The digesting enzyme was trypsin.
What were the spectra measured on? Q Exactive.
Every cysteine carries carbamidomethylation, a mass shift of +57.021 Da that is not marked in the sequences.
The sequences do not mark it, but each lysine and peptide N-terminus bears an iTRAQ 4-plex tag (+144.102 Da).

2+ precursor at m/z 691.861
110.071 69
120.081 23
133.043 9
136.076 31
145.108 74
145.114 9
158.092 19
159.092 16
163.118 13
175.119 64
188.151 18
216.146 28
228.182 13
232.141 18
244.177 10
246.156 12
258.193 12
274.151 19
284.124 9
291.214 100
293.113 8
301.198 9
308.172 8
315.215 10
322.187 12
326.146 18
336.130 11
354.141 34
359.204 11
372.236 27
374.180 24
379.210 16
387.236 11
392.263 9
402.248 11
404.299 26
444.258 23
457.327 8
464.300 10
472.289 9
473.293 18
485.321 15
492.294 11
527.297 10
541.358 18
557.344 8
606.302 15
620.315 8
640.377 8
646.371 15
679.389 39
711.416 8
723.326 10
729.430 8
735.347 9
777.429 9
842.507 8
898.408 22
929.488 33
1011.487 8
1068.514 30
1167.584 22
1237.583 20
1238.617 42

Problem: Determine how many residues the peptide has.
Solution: 11 amino acid residues.

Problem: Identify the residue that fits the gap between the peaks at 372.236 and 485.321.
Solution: The gap is 113.085, which matches leucine or isoleucine (L/I), residue mass 113.084.

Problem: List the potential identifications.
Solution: AVGLYELCASR
Match confidence: near certain, 99%

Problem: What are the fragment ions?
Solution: y1 175.119, y5 606.302, y6 735.347, y7 898.408, y8 1011.487, y9 1068.514, y10 1167.584, b1 216.146, b2 315.215, b3 372.236, b4 485.321, b6 777.429, y1-NH3 158.092, a1 188.151, a4 457.327, imm C(cam) 133.043, imm Y 136.076, intact tag 145.108